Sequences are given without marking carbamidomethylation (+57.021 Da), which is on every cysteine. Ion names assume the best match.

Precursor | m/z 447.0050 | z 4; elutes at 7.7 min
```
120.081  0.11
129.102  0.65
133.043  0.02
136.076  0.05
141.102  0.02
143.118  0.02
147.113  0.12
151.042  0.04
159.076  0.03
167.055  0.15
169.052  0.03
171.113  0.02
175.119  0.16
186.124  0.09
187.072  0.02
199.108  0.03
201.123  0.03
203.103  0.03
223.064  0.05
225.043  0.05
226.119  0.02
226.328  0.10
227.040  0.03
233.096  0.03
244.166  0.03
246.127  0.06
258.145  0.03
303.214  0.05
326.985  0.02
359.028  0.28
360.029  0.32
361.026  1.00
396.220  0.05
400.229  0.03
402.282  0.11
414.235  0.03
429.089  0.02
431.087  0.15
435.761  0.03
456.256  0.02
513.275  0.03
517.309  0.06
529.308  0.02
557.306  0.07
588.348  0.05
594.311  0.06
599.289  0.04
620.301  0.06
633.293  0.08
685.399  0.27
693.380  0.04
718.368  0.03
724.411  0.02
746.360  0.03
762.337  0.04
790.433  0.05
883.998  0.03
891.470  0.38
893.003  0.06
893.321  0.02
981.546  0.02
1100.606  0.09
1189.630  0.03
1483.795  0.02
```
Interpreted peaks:
y1 +R	175.119
y2 +K	303.214
y3 +V	402.282
y4 +D	517.309
y5 +A	588.348
y8^2 +GKP	435.761
b4	456.256
b5 +T	557.306
b6 +K	685.399
b10	1100.606
y9-H2O	981.546
a5	529.308
prec^2	893.003
Ranking:
* RPTTTKTEGKPADVKR 99%
PTMs: none
Cleavages seen: 10 of 15
Source protein: Microtubule-associated protein 4 (Map4, Q5M7W5)
Location: 807-822
Observed mass: 1783.991 Da

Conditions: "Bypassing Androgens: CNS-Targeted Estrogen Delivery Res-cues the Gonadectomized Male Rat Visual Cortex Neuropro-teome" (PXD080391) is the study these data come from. Organism of origin: Rattus norvegicus. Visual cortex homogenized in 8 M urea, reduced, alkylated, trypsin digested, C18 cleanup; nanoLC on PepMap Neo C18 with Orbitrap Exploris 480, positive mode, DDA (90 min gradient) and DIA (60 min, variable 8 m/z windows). Sample details: strain: Brown Norway; material: visual cortex; treatment: orchiectomy. The peptides come from proteins digested with trypsin. The mass spectrometer used for acquisition was Orbitrap Exploris 480.